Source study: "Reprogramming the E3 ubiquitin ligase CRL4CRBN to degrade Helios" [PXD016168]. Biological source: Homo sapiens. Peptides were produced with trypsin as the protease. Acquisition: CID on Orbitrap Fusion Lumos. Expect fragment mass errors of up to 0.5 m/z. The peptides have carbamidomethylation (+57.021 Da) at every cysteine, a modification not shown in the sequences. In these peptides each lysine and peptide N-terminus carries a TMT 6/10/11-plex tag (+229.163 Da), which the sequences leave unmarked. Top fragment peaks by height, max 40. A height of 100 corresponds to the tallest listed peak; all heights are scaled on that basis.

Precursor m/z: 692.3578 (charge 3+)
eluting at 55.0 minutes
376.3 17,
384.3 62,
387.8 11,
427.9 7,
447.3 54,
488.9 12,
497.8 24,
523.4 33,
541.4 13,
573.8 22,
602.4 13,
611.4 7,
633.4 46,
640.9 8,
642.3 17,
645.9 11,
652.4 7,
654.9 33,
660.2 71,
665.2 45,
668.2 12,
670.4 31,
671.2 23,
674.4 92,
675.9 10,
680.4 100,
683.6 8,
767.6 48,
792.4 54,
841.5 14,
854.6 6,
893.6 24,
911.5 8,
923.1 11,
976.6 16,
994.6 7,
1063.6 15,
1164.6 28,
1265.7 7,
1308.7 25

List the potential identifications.
VQM[Oxidation]TSPSSTGSPM[Oxidation]FK (99%)

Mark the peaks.
- y1, 376.3
- y2, 523.4
- y3, 670.4
- y4, 767.6
- y4^2, 384.3
- y5, 854.6
- y5^2, 427.9
- y6, 911.5
- y10^2, 642.3
- b5, 792.4
- b7, 976.6
- b7^2, 488.9
- b8, 1063.6
- b9, 1164.6
- b10^2, 611.4
- b11, 1308.7
- b11^2, 654.9
- y3-18, 652.4
- y6-18, 893.6
- y7-18, 994.6
- y7-18^2, 497.8
- y8-18^2, 541.4
- y10-18, 1265.7
- y10-18^2, 633.4
- b9-18^2, 573.8
- b10-18^2, 602.4
- b11-18^2, 645.9
- b14-18^2, 841.5

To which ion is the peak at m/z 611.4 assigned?
It is b10^2 at m/z 611.4: the first 10 residues (VQMTSPSSTG), charge 2+.